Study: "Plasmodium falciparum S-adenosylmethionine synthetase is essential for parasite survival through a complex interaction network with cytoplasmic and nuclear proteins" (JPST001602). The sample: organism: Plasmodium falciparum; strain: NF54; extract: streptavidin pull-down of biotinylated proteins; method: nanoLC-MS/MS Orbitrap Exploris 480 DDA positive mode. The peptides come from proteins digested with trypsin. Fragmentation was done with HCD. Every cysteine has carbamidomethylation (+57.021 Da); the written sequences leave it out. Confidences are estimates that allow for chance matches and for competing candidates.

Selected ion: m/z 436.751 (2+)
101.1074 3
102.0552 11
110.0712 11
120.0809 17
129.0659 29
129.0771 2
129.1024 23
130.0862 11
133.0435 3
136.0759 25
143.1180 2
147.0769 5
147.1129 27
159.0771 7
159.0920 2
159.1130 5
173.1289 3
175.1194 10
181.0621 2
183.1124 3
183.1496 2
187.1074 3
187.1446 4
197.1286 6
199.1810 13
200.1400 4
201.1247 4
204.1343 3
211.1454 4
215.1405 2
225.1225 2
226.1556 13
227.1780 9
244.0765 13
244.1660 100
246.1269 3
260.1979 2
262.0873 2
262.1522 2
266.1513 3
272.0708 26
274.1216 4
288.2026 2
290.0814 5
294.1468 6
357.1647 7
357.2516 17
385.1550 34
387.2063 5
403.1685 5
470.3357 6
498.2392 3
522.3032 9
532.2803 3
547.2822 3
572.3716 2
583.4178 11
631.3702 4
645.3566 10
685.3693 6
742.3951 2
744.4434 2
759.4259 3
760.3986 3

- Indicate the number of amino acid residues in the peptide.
  It has 7 residues.

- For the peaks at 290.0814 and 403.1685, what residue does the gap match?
  The difference is 113.0871, which corresponds to leucine or isoleucine (L/I), residue mass 113.0841.

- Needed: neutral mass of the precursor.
  871.487 Da, obtained as 2 × (m/z − 1.00728).

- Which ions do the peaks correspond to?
  y1	147.1129
y2	244.1660
y3	357.2516
y4	470.3357
y5	583.4178
b2	290.0814
b3	403.1685
y1-H2O	129.1024
y1-NH3	130.0862
y2-H2O	226.1556
b2-H2O	272.0708
b3-H2O	385.1550
b4-H2O	498.2392
a1	102.0552
a2	262.0873
int. IP-CO	183.1496
int. LL-CO	199.1810
int. IP	211.1454
int. LL	227.1780
int. CL-CO	246.1269
int. CL	274.1216
int. CLL	387.2063
Imm-K	101.1074
Imm-C(cam)	133.0435

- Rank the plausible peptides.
  ECLLIPK, 99%